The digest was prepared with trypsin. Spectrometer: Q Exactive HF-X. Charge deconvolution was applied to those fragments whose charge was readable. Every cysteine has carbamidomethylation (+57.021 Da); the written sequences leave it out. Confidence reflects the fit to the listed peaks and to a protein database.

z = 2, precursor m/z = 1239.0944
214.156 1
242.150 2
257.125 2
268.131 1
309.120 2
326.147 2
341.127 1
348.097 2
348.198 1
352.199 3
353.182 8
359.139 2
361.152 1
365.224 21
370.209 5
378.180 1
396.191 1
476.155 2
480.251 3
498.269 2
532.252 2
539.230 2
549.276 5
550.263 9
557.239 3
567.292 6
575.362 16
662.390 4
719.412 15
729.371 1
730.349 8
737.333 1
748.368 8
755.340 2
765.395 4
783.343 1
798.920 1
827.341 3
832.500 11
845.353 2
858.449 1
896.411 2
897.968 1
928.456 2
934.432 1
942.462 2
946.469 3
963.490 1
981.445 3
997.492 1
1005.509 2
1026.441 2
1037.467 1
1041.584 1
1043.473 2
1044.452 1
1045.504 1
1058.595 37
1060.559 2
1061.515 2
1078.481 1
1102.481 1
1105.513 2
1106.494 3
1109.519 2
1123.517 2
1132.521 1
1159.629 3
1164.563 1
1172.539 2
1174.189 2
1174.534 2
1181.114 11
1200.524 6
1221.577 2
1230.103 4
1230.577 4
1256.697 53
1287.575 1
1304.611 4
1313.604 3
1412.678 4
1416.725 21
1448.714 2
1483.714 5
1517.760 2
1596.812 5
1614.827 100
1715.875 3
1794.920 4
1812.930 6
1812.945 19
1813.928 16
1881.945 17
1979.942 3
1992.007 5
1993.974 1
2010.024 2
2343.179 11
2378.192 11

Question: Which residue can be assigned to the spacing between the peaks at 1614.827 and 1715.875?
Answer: Gap of 101.048 observed, consistent with residue mass 101.048 for threonine (T).

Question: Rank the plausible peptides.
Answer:
- QLQQS(ph)PTPTCPTPELGSPLPSR(+6) (secure, 99%)

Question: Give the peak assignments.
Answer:
ion	m/z
a2	214.156
b2	242.150
internal-QQ	257.125
internal-PTC-H2O	341.127
y3-NH3	348.198
b3-H2O	352.199
b3-NH3	353.182
internal-PTC	359.139
y3	365.224
b3	370.209
b4	498.269
internal-PTPTC	557.239
b5-H3PO4	567.292
y5	575.362
y6	662.390
y7	719.412
b7-H3PO4	765.395
y8	832.500
b7-H2O	845.353
y16^2	858.449
y17-H2O^2	897.968
b9-H3PO4	963.490
y19-H3PO4^2	1005.509
y10	1058.595
y20-H2O^2	1109.519
b10-H3PO4	1123.517
precursor-H2O^2	1230.103
precursor-NH3^2	1230.577
y12	1256.697
y13	1416.725
y15-H2O	1596.812
y15	1614.827
y16	1715.875
y17-H2O	1794.920
y17	1812.930
y18-H3PO4	1881.945
y18	1979.942
y19-H3PO4	2010.024

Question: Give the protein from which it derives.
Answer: Codanin-1 (CDAN1, Q8IWY9), residues 261 to 282.